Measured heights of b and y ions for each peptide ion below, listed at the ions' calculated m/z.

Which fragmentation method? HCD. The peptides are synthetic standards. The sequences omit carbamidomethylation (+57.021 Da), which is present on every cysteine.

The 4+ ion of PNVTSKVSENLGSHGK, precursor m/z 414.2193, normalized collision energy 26
(147.113, 6) <y1>, (171.100, 2) <y3^2>, (204.134, 12) <y2>, (212.103, 32) <b2>, (214.616, 2) <y4^2>, (243.127, 10) <y5^2>, (299.669, 11) <y6^2>, (311.171, 21) <b3>, (341.193, 18) <y3>, (356.690, 4) <y7^2>
(363.711, 4) <b7^2>, (407.227, 4) <b8^2>, (412.219, 13) <b4>, (421.212, 2) <y8^2>, (428.225, 21) <y4>, (448.569, 2) <y13^3>, (464.728, 18) <y9^2>, (471.748, 12) <b9^2>, (481.591, 4) <y14^3>, (485.247, 100) <y5>
(499.251, 9) <b5>, (503.255, 2) <b15^3>, (514.262, 13) <y10^2>, (528.770, 36) <b10^2>, (578.309, 5) <y11^2>, (585.312, 2) <b11^2>, (598.331, 15) <y6>, (613.822, 2) <b12^2>, (621.826, 9) <y12^2>, (627.346, 7) <b6>
(672.349, 24) <y13^2>, (712.374, 12) <y7>, (726.414, 2) <b7>, (841.416, 2) <y8>, (928.448, 7) <y9>, (942.489, 2) <b9>, (1027.517, 3) <y10>

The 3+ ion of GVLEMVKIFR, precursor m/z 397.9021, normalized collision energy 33
(157.097, 20) <b2>, (175.119, 21) <y1>, (322.187, 27) <y2>, (397.241, 23) <y6^2>, (435.271, 45) <y3>, (461.763, 14) <y7^2>, (518.305, 34) <y8^2>, (563.366, 100) <y4>, (662.435, 73) <y5>, (793.475, 85) <y6>
(922.518, 25) <y7>

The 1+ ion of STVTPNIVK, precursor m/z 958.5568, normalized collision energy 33
(147.113, 3) <y1>, (189.087, 6) <b2>, (246.181, 6) <y2>, (288.155, 6) <b3>, (359.265, 10) <y3>, (389.203, 22) <b4>, (473.308, 5) <y4>, (486.256, 3) <b5>, (570.361, 100) <y5>, (600.299, 9) <b6>
(671.409, 18) <y6>, (713.383, 13) <b7>, (770.477, 5) <y7>, (812.451, 4) <b8>

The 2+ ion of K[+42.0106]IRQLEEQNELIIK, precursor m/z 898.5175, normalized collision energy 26
(147.113, 13) <y1>, (260.197, 28) <y2>, (373.281, 10) <y3>, (486.365, 9) <y4>, (534.296, 7) <b8^2>, (591.317, 13) <b9^2>, (655.839, 100) <b10^2>, (712.381, 48) <b11^2>, (768.923, 18) <b12^2>, (810.483, 10) <b6>
(825.465, 3) <b13^2>, (939.526, 9) <b7>, (986.552, 2) <y8>, (1067.584, 11) <b8>, (1181.627, 3) <b9>, (1310.670, 17) <b10>, (1423.754, 25) <b11>, (1536.838, 35) <b12>, (1649.922, 10) <b13>

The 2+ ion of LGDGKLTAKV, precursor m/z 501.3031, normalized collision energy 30
(118.086, 24) <y1>, (171.113, 74) <b2>, (246.181, 41) <y2>, (286.140, 26) <b3>, (317.218, 14) <y3>, (343.161, 5) <b4>, (358.737, 26) <y7^2>, (416.250, 38) <y8^2>, (418.266, 20) <y4>, (442.764, 44) <b9^2>
(444.761, 100) <y9^2>, (471.256, 24) <b5>, (531.350, 29) <y5>, (584.340, 18) <b6>, (659.445, 9) <y6>, (685.388, 20) <b7>, (716.466, 27) <y7>, (756.425, 65) <b8>, (831.493, 32) <y8>, (884.520, 11) <b9>
(888.515, 64) <y9>

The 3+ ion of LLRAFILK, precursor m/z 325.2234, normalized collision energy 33
(147.113, 66) <y1>, (192.142, 1) <b3^2>, (227.175, 2) <b2>, (260.197, 27) <y2>, (373.281, 3) <y3>, (374.247, 5) <y6^2>, (383.277, 10) <b3>, (430.789, 13) <y7^2>, (454.314, 7) <b4>, (601.382, 100) <b5>
(714.466, 18) <b6>, (747.488, 1) <y6>

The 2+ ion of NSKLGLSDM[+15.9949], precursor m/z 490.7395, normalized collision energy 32
(166.053, 100) <y1>, (202.082, 15) <b2>, (281.080, 54) <y2>, (330.177, 9) <b3>, (368.112, 25) <y3>, (443.261, 19) <b4>, (538.218, 9) <y5>, (613.367, 12) <b6>, (651.302, 11) <y6>, (779.397, 19) <y7>
(815.426, 21) <b8>, (866.429, 18) <y8>

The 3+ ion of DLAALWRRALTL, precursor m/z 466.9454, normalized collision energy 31
(229.118, 7) <b2>, (233.150, 1) <y2>, (514.822, 3) <y8^2>, (550.340, 17) <y9^2>, (585.859, 100) <y10^2>, (642.401, 2) <y11^2>

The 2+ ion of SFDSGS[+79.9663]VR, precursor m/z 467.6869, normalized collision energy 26
(175.119, 6) <y1>, (235.108, 45) <b2>, (274.187, 8) <y2>, (350.135, 17) <b3>, (350.637, 1) <y6^2>, (424.171, 6) <y7^2>, (437.167, 2) <b4>, (498.207, 6) <y4>, (585.239, 27) <y5>, (700.266, 100) <y6>
(847.335, 2) <y7>